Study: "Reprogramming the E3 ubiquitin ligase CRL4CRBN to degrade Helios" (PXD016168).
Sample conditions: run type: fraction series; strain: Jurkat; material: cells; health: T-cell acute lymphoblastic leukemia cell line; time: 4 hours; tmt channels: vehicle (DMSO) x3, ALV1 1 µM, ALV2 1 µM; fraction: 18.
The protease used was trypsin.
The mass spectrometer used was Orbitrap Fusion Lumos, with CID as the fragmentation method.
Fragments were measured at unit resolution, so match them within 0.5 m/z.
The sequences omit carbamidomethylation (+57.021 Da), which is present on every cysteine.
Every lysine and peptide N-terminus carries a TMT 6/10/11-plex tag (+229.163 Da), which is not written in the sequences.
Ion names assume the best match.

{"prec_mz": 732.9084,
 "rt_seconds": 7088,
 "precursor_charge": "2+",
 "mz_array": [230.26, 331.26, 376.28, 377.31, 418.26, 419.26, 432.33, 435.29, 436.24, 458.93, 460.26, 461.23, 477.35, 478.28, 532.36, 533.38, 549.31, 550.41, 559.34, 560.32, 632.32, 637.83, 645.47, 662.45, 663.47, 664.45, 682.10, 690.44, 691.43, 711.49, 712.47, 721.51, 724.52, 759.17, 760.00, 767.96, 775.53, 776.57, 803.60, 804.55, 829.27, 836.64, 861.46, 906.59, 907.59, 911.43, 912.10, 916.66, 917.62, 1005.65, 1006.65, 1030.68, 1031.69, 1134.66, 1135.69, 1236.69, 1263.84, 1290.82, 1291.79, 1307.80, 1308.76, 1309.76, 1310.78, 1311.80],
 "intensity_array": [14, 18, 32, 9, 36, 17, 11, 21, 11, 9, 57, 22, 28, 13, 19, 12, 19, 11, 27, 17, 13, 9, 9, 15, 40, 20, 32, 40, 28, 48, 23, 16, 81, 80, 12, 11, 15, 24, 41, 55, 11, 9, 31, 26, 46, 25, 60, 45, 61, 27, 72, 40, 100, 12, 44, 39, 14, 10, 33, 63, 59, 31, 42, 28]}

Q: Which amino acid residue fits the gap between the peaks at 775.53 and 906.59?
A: Delta = 131.06; match: methionine (M) (residue mass 131.04).

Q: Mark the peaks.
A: 435.29 is y3 +PYR | 549.31 is y4 +N | 662.45 is y5 +L | 775.53 is y6 +L | 906.59 is y7 +M | 1005.65 is y8 +V | 1134.66 is y9 +E | 331.26 is b1 +T | 460.26 is b2 +E | 559.34 is b3 +V | 690.44 is b4 +M | 803.60 is b5 +L | 916.66 is b6 +L | 1030.68 is b7 +N | 1290.82 is b9 +PY | 532.36 is y4-NH3 | 645.47 is y5-NH3 | 432.33 is a2 | 461.23 is b2 M+1

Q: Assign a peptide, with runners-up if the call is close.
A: TEVMLLNPYR [confident]

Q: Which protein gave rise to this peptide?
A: PMS1 protein homolog 1 (PMS1, P54277), residues 742 to 751.

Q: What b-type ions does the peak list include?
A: b1, b2, b3, b4, b5, b6, b7 and b9.